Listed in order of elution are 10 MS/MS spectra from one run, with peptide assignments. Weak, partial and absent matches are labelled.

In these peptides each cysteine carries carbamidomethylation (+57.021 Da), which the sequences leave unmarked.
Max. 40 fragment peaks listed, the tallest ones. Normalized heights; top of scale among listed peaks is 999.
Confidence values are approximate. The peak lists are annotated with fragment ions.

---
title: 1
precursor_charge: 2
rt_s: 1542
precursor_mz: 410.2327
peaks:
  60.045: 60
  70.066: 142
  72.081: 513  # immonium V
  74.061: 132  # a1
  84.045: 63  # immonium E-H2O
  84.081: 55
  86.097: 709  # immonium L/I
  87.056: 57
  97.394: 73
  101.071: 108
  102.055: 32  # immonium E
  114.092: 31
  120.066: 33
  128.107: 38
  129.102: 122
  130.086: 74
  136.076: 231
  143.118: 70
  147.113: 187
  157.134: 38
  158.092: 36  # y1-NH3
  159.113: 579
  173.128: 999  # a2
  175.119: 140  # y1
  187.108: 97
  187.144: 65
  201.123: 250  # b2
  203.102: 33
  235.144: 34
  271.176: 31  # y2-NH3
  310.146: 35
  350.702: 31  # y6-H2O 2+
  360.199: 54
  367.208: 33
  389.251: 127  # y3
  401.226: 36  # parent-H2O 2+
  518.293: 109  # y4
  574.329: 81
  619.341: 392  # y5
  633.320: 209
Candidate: TVTETLR (fair)
Observed mass: 818.451 Da

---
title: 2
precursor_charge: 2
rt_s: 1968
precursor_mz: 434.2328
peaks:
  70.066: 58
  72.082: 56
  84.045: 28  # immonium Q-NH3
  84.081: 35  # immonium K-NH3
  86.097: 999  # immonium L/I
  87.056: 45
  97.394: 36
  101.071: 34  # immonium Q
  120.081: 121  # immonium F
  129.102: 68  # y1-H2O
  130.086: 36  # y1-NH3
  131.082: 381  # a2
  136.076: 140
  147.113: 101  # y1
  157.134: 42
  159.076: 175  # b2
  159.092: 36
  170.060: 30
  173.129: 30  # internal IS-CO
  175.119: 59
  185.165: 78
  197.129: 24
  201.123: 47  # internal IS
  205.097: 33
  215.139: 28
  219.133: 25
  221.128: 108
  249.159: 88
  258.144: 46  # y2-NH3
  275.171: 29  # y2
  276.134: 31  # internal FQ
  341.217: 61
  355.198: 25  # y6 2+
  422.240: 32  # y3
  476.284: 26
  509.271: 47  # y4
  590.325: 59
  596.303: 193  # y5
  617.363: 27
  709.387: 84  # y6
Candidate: SAISSFQK (good)
Chemical formula: C38H62N10O13; Calculated monoisotopic mass: 866.4498 Da; Bonds covered: 6 of 7; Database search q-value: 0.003; Observed mass: 866.451 Da

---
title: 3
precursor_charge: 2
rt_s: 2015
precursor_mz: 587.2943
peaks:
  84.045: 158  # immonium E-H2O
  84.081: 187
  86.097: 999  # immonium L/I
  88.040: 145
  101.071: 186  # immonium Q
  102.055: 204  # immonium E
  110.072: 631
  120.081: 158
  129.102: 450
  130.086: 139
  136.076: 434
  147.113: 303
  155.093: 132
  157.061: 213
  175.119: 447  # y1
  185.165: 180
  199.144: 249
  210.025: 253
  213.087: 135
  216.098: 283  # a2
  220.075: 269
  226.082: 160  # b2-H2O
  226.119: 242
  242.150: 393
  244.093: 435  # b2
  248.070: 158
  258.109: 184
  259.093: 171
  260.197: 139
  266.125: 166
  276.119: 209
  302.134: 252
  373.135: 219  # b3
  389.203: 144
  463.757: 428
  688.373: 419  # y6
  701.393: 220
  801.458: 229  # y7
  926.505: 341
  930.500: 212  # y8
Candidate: NEELSQANIR (tentative)
Observed mass: 1172.574 Da

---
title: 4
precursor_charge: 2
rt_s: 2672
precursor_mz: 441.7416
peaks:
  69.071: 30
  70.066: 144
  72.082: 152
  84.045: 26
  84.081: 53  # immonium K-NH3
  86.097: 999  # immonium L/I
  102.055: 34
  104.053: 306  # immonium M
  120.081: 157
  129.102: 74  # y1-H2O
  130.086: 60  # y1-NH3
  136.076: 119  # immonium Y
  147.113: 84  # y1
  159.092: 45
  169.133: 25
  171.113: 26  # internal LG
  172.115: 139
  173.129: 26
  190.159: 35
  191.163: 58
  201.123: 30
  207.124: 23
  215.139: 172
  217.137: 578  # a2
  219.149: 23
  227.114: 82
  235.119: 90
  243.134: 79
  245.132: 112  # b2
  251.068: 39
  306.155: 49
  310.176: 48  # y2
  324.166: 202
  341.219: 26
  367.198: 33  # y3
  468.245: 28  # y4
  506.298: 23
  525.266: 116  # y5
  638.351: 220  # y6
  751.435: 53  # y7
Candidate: MLLGTGYK (firm)
Chemical formula: C40H67N9O11S; Calculated monoisotopic mass: 881.4681 Da; Bonds covered: 7 of 7; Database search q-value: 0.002; Observed mass: 881.469 Da

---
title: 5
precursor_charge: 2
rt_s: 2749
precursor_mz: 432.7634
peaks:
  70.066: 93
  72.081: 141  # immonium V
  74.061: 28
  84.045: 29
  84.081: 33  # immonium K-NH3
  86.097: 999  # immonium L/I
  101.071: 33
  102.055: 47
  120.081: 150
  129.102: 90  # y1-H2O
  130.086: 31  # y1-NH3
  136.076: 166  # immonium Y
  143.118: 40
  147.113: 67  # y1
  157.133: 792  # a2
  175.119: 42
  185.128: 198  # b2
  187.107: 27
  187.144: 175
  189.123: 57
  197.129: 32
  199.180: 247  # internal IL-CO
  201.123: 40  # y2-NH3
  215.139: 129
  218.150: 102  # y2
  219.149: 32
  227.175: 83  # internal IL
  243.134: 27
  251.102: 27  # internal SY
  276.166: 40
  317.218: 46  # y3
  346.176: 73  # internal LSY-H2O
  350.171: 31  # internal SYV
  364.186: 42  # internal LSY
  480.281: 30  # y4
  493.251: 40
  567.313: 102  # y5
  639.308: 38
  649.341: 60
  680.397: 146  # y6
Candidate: AILSYVAK (good)
Chemical formula: C41H69N9O11; Calculated monoisotopic mass: 863.5117 Da; Bonds covered: 6 of 7; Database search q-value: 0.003; Observed mass: 863.512 Da

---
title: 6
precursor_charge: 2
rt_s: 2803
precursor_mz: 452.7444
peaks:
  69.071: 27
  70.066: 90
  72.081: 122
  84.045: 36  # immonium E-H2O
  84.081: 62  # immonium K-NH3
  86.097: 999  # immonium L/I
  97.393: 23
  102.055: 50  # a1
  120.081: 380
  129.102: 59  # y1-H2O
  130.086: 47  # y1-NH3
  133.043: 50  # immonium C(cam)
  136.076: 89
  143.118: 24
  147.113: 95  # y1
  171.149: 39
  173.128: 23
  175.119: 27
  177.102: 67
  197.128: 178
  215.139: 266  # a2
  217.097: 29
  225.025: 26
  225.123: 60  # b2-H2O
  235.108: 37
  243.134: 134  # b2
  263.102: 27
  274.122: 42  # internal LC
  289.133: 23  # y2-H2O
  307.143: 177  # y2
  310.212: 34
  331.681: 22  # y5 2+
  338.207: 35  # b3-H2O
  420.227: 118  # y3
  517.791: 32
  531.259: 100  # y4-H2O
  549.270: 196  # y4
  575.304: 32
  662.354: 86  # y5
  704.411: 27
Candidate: ELIELCK (good)
Chemical formula: C39H69N9O13S; Calculated monoisotopic mass: 903.4736 Da; Bonds covered: 5 of 6; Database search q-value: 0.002; Observed mass: 903.474 Da

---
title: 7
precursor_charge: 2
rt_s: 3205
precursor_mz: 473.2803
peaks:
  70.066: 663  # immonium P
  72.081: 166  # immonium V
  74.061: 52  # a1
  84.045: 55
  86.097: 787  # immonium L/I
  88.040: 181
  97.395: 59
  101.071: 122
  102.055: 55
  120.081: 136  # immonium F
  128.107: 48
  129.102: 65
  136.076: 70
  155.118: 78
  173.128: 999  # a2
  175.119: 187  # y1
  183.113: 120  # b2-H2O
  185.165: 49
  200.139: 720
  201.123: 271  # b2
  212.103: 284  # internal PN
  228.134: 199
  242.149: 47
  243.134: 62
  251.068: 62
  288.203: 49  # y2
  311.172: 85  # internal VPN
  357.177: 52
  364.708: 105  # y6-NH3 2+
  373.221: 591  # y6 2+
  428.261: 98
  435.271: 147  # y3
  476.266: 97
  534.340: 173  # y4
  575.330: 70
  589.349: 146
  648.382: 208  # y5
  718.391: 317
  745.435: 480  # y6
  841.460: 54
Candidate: TVPNVFIR (firm)
Chemical formula: C44H72N12O11; Calculated monoisotopic mass: 944.5444 Da; Bonds covered: 6 of 7; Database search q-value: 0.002; Observed mass: 944.546 Da

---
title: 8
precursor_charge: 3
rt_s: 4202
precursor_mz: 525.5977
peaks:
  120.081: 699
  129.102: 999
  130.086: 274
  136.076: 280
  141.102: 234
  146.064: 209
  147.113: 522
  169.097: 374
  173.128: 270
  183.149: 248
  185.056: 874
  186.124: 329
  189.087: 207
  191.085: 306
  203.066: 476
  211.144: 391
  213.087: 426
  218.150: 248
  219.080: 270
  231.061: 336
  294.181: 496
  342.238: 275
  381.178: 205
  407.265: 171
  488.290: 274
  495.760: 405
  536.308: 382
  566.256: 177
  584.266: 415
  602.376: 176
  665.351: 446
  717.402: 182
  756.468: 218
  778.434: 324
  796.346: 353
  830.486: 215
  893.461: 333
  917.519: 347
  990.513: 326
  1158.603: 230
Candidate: none found
Observed mass: 1573.771 Da
Several fragments fit a peptide of similar m/z: DDGKPAPDLEELFK, 3+, precursor 525.26. Ions: y1 147.113, b2 231.061, y2 294.181, y3 407.265, y4 536.308, b6 584.266, y5 665.351, y6 778.434, b8 796.346, y7 893.461, y8 990.513, y10 1158.603

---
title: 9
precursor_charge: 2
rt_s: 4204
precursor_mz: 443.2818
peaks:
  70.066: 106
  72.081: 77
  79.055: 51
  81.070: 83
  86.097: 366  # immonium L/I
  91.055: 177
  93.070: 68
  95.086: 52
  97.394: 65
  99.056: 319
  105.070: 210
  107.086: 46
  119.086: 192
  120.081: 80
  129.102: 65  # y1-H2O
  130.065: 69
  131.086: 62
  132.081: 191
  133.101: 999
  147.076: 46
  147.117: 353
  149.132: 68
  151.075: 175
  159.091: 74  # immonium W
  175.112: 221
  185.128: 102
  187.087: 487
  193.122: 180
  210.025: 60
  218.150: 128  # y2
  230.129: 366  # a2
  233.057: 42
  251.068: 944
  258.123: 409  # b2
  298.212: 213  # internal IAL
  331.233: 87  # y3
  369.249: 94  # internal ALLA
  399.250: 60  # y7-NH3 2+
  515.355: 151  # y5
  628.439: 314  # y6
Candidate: AWIALLAK (tentative)
Observed mass: 884.549 Da

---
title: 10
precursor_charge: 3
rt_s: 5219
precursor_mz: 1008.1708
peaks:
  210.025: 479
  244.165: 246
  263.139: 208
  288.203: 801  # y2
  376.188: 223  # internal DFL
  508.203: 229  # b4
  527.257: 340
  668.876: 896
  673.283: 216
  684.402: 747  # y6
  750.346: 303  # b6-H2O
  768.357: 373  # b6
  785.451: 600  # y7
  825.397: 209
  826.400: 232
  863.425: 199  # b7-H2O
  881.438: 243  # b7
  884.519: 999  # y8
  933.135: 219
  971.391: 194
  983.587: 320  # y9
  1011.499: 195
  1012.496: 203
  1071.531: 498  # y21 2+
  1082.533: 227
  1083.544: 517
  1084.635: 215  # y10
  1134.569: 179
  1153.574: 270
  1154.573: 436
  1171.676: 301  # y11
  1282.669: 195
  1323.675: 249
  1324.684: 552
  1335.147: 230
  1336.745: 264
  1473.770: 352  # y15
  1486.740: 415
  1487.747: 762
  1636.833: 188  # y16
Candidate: TYQDFLIPSGTYYGGGMSTVVTPIADIR (good)
Chemical formula: C137H208N32O43S; Calculated monoisotopic mass: 3021.4794 Da; Bonds covered: 12 of 27; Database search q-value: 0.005; Observed mass: 3021.491 Da

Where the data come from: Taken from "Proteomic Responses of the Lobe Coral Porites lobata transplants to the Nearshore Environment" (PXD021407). Taxon: Porites lobata. Coral host S9 fraction in 6 M urea, centrifuged to remove zooxanthellae; reduced, alkylated, trypsin-digested; nanoLC C18 (5-35% acetonitrile, 90 min) on Q Exactive, top-20 DDA, triplicate injections, QC every 5th injection. The sample: material: coral fragment; extract: host S9 post-mitochondrial protein fraction, tryptic digest. Cleaved with trypsin. Precursors were fragmented using HCD; instrument: Q Exactive.